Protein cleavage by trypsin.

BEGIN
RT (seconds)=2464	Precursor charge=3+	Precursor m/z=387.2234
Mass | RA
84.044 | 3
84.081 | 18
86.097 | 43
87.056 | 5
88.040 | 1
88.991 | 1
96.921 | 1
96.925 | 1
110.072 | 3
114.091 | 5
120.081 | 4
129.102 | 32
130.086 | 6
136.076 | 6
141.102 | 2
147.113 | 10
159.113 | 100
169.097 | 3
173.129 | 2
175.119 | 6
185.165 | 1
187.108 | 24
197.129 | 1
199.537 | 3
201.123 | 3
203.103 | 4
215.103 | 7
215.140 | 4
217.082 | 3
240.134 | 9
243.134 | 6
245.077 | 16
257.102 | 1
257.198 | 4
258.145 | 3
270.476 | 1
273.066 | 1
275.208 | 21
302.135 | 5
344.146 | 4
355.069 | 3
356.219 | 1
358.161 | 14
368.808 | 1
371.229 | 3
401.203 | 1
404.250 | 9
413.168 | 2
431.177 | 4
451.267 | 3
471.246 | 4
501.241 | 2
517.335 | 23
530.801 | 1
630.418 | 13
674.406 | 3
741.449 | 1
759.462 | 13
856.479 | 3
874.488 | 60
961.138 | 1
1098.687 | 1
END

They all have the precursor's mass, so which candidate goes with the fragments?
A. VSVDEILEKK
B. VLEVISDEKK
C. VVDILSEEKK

Best fit: A

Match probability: 0.99
Assigned peaks: 84.044: immonium E-H2O, 84.081: immonium K-NH3, 86.097: immonium L/I, 88.040: immonium D, 129.102: y1-H2O, 130.086: y1-NH3, 147.113: y1, 159.113: a2, 169.097: b2-H2O, 187.108: b2, 215.103: int VD, 215.140: int EI-CO, 217.082: int DE-CO, 240.134: int EK-H2O, 243.134: int EI, 245.077: int DE, 257.198: y2-H2O, 258.145: int EK, 275.208: y2, 302.135: int SVD, 344.146: int VDE, 356.219: int EIL, 358.161: int DEI, 371.229: y6-H2O^2, 401.203: b4, 404.250: y3, 431.177: int SVDE, 471.246: int DEIL, 517.335: y4, 530.801: y9^2, 630.418: y5, 741.449: y6-H2O, 759.462: y6, 856.479: y7-H2O, 874.488: y7